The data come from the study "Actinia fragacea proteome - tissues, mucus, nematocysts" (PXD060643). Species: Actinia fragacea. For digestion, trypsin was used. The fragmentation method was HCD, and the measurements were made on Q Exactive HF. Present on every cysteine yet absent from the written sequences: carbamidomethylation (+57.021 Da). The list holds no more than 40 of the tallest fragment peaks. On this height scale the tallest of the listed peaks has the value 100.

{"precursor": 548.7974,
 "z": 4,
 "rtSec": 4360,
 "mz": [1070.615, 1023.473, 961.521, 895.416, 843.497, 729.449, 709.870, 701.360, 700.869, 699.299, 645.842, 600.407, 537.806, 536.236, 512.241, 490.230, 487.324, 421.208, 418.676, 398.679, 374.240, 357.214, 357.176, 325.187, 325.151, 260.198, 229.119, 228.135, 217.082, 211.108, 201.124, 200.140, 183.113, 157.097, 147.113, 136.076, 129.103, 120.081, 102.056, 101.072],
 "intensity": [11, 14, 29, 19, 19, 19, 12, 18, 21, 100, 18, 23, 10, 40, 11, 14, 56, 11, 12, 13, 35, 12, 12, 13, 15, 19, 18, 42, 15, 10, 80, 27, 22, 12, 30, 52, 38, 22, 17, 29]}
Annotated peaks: [(101.072, "immonium Q"), (102.056, "immonium E"), (129.103, "y1-H2O"), (136.076, "immonium Y"), (147.113, "y1"), (200.140, "internal VQ-CO"), (211.108, "b3++"), (228.135, "internal VQ"), (260.198, "y2"), (325.187, "internal PVQ"), (357.176, "internal LNE"), (357.214, "y3-NH3"), (374.240, "y3"), (398.679, "b6++"), (421.208, "b3"), (487.324, "y4"), (512.241, "b8++"), (536.236, "b4"), (600.407, "y5"), (699.299, "b5"), (729.449, "y6"), (843.497, "y7"), (895.416, "b7"), (1023.473, "b8"), (1070.615, "y9")]
Likeliest peptide: KYEDYPVQVNLNELLNIK
Probability correct: 0.99
Formula: C100H158N24O31
Monoisotopic mass: 2191.1525 Da
Bond coverage: 14 of 17
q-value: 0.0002
Order taken from the database: K1-E3, N10-L11